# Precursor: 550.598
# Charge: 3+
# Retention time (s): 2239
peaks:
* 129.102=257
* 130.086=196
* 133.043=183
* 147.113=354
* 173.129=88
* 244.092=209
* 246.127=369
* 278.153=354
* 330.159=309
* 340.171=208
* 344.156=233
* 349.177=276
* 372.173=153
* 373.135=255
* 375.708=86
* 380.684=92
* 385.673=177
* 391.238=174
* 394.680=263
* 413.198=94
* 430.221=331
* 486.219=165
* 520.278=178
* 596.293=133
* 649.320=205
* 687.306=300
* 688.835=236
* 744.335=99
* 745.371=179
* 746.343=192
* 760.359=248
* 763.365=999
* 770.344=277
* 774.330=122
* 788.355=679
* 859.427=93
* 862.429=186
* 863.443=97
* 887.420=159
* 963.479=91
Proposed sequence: C[Carbamidomethyl]LRPC[Carbamidomethyl]TVNEELMK
Probability: 99%
PTMs: carbamidomethylation on C1 and carbamidomethylation on C5; Formula: C67H116N20O22S3; Calculated mass: 1648.7735 Da; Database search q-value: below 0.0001; Protein: Sushi domain-containing protein (A0A8C4NNZ1); Organism: Dicentrarchus labrax; Order not shown by the fragments: P4-C5
Annotated peaks:
m/z 763.365: y6+
m/z 788.355: b6+
m/z 246.127: a2+
m/z 147.113: y1+
m/z 278.153: y2+
m/z 430.221: b3+
m/z 687.306: b5+
m/z 770.344: b6-H2O+
m/z 394.680: b6++
m/z 129.102: y1-H2O+
m/z 373.135: int NEE
m/z 760.359: a6+
m/z 688.835: y11++
m/z 344.156: b5++
m/z 244.092: int NE
m/z 649.320: y5+
m/z 130.086: y1-NH3+
m/z 746.343: y6-NH3+
m/z 862.429: y7+
m/z 133.043: a1+
m/z 745.371: y12++
m/z 520.278: y4+
m/z 385.673: b6-H2O++
m/z 391.238: y3+
m/z 486.219: int NEEL
m/z 887.420: b7+
m/z 372.173: int EEL
m/z 413.198: b3-NH3+
m/z 859.427: a7+
m/z 963.479: y8+

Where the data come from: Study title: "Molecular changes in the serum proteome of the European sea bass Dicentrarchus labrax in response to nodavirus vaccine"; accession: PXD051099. The sample derives from Dicentrarchus labrax. Proteins were subjected to digestion with trypsin. For these measurements the instrument was Orbitrap Exploris 480.